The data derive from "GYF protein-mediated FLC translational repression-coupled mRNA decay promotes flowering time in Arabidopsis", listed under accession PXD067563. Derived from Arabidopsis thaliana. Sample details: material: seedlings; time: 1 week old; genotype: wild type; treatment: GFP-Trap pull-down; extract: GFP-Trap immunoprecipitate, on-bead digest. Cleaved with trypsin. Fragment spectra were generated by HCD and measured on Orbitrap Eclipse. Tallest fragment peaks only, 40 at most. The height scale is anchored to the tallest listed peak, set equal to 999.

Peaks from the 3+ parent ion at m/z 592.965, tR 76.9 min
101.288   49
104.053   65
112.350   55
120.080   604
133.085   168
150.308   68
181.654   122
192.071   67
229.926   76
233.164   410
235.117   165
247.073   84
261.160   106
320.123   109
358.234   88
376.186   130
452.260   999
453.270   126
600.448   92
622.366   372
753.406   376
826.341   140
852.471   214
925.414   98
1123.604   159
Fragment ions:
y4	452.26
y6 +GI	622.37
y7 +M	753.41
y8 +V	852.47
y11 +GDV	1123.60
b2 +FL	261.16
b3 +D	376.19
b7	826.34
b8 +V	925.41
a2	233.16
int PH	235.12
int DM	247.07
int FGD	320.12
immonium M	104.05
immonium F	120.08
Sequence: FLDMFGDVVMGIPHAK
Posterior probability: 99%
PTMs: none
Chemical formula: C82H125N19O21S2
Neutral mass: 1775.873 Da
Stretches of unproven order: F1-L2, M4-F5, G6-D7, G11-I12, P13-K16